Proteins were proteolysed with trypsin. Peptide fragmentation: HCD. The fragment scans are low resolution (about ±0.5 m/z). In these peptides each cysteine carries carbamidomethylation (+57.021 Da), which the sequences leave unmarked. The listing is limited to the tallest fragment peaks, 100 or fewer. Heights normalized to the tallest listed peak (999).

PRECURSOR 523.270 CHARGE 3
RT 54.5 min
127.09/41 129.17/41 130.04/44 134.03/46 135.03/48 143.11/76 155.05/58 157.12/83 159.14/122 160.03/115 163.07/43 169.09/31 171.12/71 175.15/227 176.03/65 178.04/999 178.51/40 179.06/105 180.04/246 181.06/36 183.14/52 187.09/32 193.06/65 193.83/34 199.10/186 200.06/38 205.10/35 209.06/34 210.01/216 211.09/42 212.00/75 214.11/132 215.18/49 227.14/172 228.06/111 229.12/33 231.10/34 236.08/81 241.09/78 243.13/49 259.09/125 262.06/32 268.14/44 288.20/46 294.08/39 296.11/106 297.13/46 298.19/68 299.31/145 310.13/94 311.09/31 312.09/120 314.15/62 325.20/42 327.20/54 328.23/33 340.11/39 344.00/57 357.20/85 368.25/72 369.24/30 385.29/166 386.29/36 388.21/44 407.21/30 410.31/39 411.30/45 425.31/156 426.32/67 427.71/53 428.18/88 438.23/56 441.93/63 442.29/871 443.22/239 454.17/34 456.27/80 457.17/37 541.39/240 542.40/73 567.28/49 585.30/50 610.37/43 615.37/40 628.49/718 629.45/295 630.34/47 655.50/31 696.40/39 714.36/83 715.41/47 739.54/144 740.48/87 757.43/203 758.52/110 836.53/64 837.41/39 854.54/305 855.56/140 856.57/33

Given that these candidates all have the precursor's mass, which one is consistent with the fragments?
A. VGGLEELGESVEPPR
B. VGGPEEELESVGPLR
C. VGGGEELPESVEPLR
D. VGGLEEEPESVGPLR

Best fit: D
The b and y ion matches total 9 for A, 12 for B, 8 for C and 16 for D.

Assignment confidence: firm, 99%
Peak identities: {"129.17": "a2", "157.12": "b2", "175.15": "y1", "214.11": "b3", "288.20": "y2", "327.20": "b4", "385.29": "y3", "386.29": "y3 isotope", "425.31": "y4-NH3", "438.23": "b5-H2O", "442.29": "y4", "443.22": "y4 isotope", "456.27": "b5", "541.39": "y5", "542.40": "y5 isotope", "567.28": "b6-H2O", "585.30": "b6", "610.37": "y6-H2O", "628.49": "y6", "629.45": "y6 isotope", "714.36": "b7", "715.41": "b7 isotope", "757.43": "y7", "758.52": "y7 isotope", "854.54": "y8", "855.56": "y8 isotope"}